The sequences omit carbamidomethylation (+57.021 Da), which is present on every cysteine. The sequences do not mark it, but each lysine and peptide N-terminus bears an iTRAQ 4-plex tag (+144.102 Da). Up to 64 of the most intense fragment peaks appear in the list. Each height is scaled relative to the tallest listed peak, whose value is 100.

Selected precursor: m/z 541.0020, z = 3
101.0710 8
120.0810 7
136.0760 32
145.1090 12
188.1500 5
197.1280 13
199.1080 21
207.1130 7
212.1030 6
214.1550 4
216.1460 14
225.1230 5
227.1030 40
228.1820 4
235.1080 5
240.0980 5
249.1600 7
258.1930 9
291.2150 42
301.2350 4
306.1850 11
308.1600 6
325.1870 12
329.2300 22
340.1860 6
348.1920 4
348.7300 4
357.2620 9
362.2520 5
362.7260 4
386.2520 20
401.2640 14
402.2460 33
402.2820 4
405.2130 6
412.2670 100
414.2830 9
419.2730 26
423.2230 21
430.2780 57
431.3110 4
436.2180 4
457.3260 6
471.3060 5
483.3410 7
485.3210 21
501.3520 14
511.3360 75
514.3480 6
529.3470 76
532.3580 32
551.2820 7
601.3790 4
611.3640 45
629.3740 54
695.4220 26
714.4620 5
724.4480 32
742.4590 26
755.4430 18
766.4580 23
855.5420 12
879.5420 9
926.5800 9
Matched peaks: {"291.2150": "y1", "419.2730": "y2", "532.3580": "y3", "695.4220": "y4", "766.4580": "y5", "879.5420": "y6", "258.1930": "b1", "357.2620": "b2", "414.2830": "b3", "629.3740": "b5", "742.4590": "b6", "855.5420": "b7", "926.5800": "b8", "401.2640": "y2-H2O", "402.2460": "y2-NH3", "514.3480": "y3-H2O", "611.3640": "b5-H2O", "724.4480": "b6-H2O", "601.3790": "a5", "714.4620": "a6", "348.1920": "internal IAY", "405.2130": "internal YLQ", "101.0710": "Q immonium", "136.0760": "Y immonium", "145.1090": "cleaved tag"}
Best match: LVGQSIIAYLQK - secure, 99%
Modified residues: only the fixed ones; Molecular formula: C70[13C]6H129N17[15N]2O19; Theoretical neutral mass: 1619.9854 Da; Precursor error: -0.8 ppm; Intensity explained: 43%; Backbone bonds with an ion: 10 of 11; Protein's organism: Mus musculus; Observed mass: 1619.984 Da

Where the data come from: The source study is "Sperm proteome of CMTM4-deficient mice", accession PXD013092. The sample comes from Mus musculus. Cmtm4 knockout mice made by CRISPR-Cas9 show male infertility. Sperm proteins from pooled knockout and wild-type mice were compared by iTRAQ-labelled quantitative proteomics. Sample details: material: sperm; itraq mix: Cmtm4 knockout and wild type. Protein cleavage by trypsin. Mass spectrometer used: Q Exactive.